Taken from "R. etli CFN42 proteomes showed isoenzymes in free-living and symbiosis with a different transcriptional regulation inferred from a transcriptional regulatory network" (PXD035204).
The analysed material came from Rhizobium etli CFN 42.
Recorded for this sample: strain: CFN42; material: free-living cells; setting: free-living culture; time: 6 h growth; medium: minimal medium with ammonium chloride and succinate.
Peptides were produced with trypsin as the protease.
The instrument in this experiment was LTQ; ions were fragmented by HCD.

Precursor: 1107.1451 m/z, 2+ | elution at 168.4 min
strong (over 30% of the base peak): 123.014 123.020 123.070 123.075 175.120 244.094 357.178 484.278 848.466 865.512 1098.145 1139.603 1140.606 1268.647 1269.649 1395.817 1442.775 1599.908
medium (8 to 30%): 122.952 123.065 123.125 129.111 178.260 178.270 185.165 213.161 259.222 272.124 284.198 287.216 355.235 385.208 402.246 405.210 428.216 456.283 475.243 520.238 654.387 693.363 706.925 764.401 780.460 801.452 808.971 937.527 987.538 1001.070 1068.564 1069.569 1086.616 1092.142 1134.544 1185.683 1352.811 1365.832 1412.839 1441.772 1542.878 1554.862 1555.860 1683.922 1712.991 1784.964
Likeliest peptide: LVAAEIGFPLVVRPSYVLGGR (confidence 99%)
Mods: none
Formula: C104H169N27O26
Monoisotopic mass: 2212.2732 Da
Precursor mass error: +1.1 ppm
Matched intensity: 45%
Backbone bonds with an ion: 11 of 20
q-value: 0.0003
Protein: Carbamoyl phosphate synthase large chain (carB, Q2K603)
Location: 767-787
Stretches of unproven order: L1-V2, P9-R13, P14-Y16, L18-G20
Peaks accounted for: 175.120 (y1); 185.165 (a2); 213.161 (b2); 272.124 (internal AAE); 284.198 (b3); 355.235 (b4); 385.208 (internal AAEI); 402.246 (y4); 456.283 (a5); 484.278 (b5); 654.387 (b7); 706.925 (y13++); 780.460 (y14++); 801.452 (b8); 808.971 (y15++); 848.466 (y8); 865.512 (y16++); 987.538 (y9-NH3); 1001.070 (y19++); 1086.616 (y10-NH3); 1098.145 (precursor-H2O++); 1185.683 (y11-NH3); 1365.832 (b13); 1395.817 (y13-NH3); 1412.839 (y13); 1542.878 (y14-NH3); 1599.908 (y15-NH3); 1712.991 (b16)